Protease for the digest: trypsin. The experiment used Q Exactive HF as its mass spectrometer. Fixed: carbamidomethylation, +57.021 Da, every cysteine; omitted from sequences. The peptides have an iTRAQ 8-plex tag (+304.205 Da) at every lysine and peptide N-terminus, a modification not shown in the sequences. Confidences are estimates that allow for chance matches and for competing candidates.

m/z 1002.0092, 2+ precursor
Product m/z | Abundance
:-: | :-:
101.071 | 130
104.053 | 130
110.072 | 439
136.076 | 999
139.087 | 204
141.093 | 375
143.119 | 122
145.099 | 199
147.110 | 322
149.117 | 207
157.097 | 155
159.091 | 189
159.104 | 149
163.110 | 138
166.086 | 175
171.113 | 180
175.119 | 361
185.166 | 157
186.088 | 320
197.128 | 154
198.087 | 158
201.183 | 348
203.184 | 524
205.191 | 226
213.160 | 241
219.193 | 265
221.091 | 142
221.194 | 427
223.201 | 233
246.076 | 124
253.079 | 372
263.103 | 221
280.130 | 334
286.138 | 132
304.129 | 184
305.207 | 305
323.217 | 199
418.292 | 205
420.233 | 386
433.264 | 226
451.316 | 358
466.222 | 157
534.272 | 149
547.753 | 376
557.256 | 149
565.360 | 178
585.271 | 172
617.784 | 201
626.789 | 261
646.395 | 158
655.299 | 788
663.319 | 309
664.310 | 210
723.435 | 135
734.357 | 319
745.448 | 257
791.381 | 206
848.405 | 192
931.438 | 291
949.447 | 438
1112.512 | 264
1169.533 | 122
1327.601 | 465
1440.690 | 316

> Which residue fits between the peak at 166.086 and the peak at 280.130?
A residue mass of 114.043, that of asparagine (N), matches the observed gap of 114.044.

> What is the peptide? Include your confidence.
DNEAGGTYGTGLIVANF (0.99)

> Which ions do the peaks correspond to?
Imm-Y at 136.076, b11 at 1327.601, b7 at 949.447, b1 at 420.233, y2 at 280.130, int. AGG at 186.088, b4 at 734.357, b12 at 1440.690, b3 at 663.319, b7-H2O at 931.438, b8 at 1112.512, y2-NH3 at 263.103, b5 at 791.381, b6 at 848.405, y1 at 166.086, b2 at 534.272, b9 at 1169.533